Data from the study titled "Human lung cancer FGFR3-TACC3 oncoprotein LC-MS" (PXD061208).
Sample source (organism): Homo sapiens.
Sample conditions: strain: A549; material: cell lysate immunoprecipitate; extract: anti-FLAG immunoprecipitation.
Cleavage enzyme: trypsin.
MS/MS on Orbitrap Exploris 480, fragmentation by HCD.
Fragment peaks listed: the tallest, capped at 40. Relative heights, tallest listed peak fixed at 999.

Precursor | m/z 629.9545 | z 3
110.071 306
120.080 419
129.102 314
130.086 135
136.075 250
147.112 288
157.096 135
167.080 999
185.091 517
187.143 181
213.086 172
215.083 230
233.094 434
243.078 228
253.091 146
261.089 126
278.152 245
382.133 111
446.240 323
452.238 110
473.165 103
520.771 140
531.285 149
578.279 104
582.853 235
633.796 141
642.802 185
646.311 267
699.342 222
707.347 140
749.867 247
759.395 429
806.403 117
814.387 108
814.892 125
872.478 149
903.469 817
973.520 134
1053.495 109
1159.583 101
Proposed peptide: EMETLEDHPVFNPAMK, probability 99%
Calculated mass: 1886.8543 Da
Cleavages seen: 11 of 15
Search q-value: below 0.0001
Source protein: ATP-dependent RNA helicase DHX29 (DHX29, Q7Z478)
Organism: Homo sapiens
Assigned peaks: 147.112 = y1 +K | 278.152 = y2 +M | 446.240 = y4 +PA | 707.347 = y6 +FN | 903.469 = y8 +PV | 452.238 = y8(2+) | 520.771 = y9(2+) +H | 578.279 = y10(2+) +D | 642.802 = y11(2+) +E | 699.342 = y12(2+) +L | 749.867 = y13(2+) +T | 814.387 = y14(2+) +E | 261.089 = b2 +EM | 129.102 = y1-H2O | 130.086 = y1-NH3 | 633.796 = y11-H2O(2+) | 243.078 = b2-H2O | 473.165 = b4-H2O | 233.094 = a2 | 253.091 = internal DH | 382.133 = internal EDH | 110.071 = imm H | 120.080 = imm F | 814.892 = y14(2+) isotope